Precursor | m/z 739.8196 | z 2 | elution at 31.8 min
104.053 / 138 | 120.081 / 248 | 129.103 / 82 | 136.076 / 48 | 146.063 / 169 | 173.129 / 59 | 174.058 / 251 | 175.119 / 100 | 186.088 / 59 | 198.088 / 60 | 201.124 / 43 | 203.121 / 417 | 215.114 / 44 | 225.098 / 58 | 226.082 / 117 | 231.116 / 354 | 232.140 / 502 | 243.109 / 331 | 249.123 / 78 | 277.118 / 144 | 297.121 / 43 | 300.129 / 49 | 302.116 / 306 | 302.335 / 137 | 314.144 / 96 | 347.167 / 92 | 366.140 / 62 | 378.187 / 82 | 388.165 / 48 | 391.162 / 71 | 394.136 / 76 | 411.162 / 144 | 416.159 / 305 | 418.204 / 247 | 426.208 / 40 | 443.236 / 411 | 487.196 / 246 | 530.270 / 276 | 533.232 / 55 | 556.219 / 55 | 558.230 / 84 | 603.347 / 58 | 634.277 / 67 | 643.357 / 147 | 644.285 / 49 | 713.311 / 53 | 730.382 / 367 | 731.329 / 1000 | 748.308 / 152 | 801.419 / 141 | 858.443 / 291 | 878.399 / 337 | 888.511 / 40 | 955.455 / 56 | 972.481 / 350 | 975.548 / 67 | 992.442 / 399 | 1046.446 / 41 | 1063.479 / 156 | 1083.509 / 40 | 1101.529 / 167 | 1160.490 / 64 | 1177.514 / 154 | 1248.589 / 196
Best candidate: [+42.0106]-MQNANFPTDADGR, probability 0.99
Modified residues: acetylation on the N-terminus | Molecular formula: C60H91N19O23S | Theoretical neutral mass: 1477.6256 Da | Precursor error: -0.6 ppm | Matched intensity: 54% | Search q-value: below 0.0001 | Species: Giardia duodenalis | Precursor neutral mass: 1477.625 Da | Stretches of unproven order: none
Peak identities:
104.053 / 138 "immonium M" | 120.081 / 248 "immonium F" | 129.103 / 82 "unknown" | 136.076 / 48 "unknown" | 146.063 / 169 "a1" | 173.129 / 59 "unknown" | 174.058 / 251 "b1" | 175.119 / 100 "y1" | 186.088 / 59 "int(NA)" | 198.088 / 60 "unknown" | 201.124 / 43 "unknown" | 203.121 / 417 "unknown" | 215.114 / 44 "y2-NH3" | 225.098 / 58 "unknown" | 226.082 / 117 "unknown" | 231.116 / 354 "unknown" | 232.140 / 502 "y2" | 243.109 / 331 "int(QN)" | 249.123 / 78 "unknown" | 277.118 / 144 "unknown" | 297.121 / 43 "unknown" | 300.129 / 49 "int(NAN)" | 302.116 / 306 "b2" | 302.335 / 137 "unknown" | 314.144 / 96 "int(QNA)" | 347.167 / 92 "y3" | 366.140 / 62 "unknown" | 378.187 / 82 "unknown" | 388.165 / 48 "a3" | 391.162 / 71 "unknown" | 394.136 / 76 "unknown" | 411.162 / 144 "unknown" | 416.159 / 305 "b3" | 418.204 / 247 "y4" | 426.208 / 40 "unknown" | 443.236 / 411 "unknown" | 487.196 / 246 "b4" | 530.270 / 276 "unknown" | 533.232 / 55 "y5" | 556.219 / 55 "unknown" | 558.230 / 84 "unknown" | 603.347 / 58 "unknown" | 634.277 / 67 "y6" | 643.357 / 147 "unknown" | 644.285 / 49 "y12-H2O^2" | 713.311 / 53 "unknown" | 730.382 / 367 "unknown" | 731.329 / 1000 "y7" | 748.308 / 152 "b6" | 801.419 / 141 "unknown" | 858.443 / 291 "unknown" | 878.399 / 337 "y8" | 888.511 / 40 "unknown" | 955.455 / 56 "unknown" | 972.481 / 350 "unknown" | 975.548 / 67 "unknown" | 992.442 / 399 "y9" | 1046.446 / 41 "y10-NH3" | 1063.479 / 156 "y10" | 1083.509 / 40 "unknown" | 1101.529 / 167 "unknown" | 1160.490 / 64 "y11-NH3" | 1177.514 / 154 "y11" | 1248.589 / 196 "unknown"
Likely also present: MVFENGASLSPGGGR (2+, m/z 739.85): b2 231.116, b3 378.187, y5 443.236, y6 530.270, y8 730.382, y9 801.419, y10 858.443, y11 972.481, y12 1101.529, y13 1248.589

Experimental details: The sample comes from Giardia duodenalis assemblage B. Recorded for this sample: strain: WBC6; material: trophozoites; genotype: wild type (untransfected); medium: modified TYI-S-33. The enzyme used for digestion was trypsin. Spectra were acquired by HCD fragmentation; the instrument was Q Exactive HF.